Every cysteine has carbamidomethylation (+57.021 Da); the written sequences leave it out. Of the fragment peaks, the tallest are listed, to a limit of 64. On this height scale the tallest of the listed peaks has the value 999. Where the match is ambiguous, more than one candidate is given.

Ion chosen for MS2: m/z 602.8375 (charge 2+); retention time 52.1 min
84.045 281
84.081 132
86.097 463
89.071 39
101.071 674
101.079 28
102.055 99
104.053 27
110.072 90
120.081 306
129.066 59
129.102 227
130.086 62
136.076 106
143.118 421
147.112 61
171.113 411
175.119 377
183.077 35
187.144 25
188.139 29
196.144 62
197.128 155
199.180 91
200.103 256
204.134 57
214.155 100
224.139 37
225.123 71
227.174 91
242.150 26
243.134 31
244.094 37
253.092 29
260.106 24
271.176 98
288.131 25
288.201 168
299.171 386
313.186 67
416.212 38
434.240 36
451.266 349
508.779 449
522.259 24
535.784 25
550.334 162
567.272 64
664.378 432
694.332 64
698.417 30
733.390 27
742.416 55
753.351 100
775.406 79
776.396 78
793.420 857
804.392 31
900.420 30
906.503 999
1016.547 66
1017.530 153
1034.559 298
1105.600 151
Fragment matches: E-H2O immonium = 84.05 | L/I immonium = 86.10 | Q immonium = 101.07 | E immonium = 102.06 | Y immonium = 136.08 | a2 = 143.12 | b2 = 171.11 | y1 = 175.12 | internal AQ = 200.10 | internal QL-CO = 214.16 | internal LE-H2O = 225.12 | internal QL = 242.15 | internal LE = 243.13 | internal EN = 244.09 | a3 = 271.18 | y2 = 288.20 | b3 = 299.17 | internal AQL = 313.19 | y3-NH3 = 434.24 | y3 = 451.27 | y8-H2O^2 = 508.78 | y4 = 550.33 | y5 = 664.38 | y6-H2O = 775.41 | y6-NH3 = 776.40 | y6 = 793.42 | y7 = 906.50 | y8-H2O = 1016.55 | y8-NH3 = 1017.53 | y8 = 1034.56 | y9 = 1105.60
Top candidate: VAQLENVYIR, 99%
Chemical formula: C54H89N15O16
Calculated mass: 1203.6612 Da
Explained intensity: 79%
Protein's organism: Dreissena polymorpha
Order not shown by the fragments: none

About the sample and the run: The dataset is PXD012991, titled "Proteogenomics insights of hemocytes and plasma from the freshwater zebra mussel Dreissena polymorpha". Species sampled: Dreissena polymorpha. Proteogenomic study of zebra mussel hemolymph combining RNA-seq-derived protein databases with shotgun proteomics to discover immune proteins in hemocytes and plasma. Four hemolymph-derived protein samples were analysed. enzyme=trypsin. Instrument used: Q Exactive.